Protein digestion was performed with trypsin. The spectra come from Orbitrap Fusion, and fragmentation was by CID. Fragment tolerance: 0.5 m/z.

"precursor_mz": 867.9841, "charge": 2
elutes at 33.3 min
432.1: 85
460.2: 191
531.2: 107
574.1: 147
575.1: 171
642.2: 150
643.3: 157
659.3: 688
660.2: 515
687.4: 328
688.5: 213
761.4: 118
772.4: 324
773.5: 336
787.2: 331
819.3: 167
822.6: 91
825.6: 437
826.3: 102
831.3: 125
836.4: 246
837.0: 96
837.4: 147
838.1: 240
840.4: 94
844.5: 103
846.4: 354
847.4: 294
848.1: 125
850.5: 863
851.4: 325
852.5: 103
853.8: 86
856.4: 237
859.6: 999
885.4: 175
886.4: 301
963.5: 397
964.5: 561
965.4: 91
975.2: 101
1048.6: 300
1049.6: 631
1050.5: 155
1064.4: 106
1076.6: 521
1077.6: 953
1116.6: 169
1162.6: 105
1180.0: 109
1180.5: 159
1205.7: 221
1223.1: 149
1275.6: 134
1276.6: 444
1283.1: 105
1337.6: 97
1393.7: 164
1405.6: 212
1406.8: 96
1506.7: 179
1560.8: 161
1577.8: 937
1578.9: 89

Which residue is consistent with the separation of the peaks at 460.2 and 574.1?
They sit 113.9 apart, and that matches asparagine (N) (residue mass 114.0).

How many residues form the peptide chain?
13 residues in total.

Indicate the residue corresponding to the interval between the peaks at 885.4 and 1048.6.
Difference 163.2, in line with tyrosine (Y) (residue mass 163.1).

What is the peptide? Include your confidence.
[+229.1629]-TENLYILPASQTR
Match confidence: near certain

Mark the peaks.
460.2: b2; 574.1: b3; 659.3: y6; 687.4: b4; 772.4: y7; 850.5: b5; 851.4: b5 iso1; 885.4: y8; 963.5: b6; 1048.6: y9; 1076.6: b7; 1275.6: y11; 1560.8: b12

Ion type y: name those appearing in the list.
y6, y7, y8, y9 and y11.